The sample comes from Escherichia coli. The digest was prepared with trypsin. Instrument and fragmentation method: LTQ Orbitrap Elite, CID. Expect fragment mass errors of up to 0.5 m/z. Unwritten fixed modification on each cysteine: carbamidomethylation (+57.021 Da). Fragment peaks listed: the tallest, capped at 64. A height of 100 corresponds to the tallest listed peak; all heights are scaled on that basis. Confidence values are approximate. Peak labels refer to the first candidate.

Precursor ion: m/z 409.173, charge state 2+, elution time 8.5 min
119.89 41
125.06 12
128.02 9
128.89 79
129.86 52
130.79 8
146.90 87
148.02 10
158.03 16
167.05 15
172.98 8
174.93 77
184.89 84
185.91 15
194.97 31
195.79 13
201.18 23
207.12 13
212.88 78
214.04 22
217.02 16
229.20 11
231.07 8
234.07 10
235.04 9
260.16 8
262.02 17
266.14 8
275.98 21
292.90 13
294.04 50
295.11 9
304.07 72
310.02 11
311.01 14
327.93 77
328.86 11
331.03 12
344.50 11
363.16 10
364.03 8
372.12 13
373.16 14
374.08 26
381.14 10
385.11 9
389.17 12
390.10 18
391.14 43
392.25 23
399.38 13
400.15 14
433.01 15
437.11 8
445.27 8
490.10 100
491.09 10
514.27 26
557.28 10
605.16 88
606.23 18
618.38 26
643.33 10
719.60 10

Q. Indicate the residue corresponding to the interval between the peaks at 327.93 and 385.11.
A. The difference is 57.18, which corresponds to glycine (G), residue mass 57.02.

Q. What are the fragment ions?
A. y1 (174.93), y2 (304.07), y3 (433.01), y4 (490.10), y5 (605.16), b2 (212.88), b3 (327.93), b4 (385.11), b5 (514.27), y1-17 (158.03), b2-18 (194.97), b3-18 (310.02), a2 (184.89), precursor-18^2 (400.15), y4+i (491.09), y5+i (606.23)

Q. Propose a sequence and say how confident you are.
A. DPDGEER
Probability correct: 0.98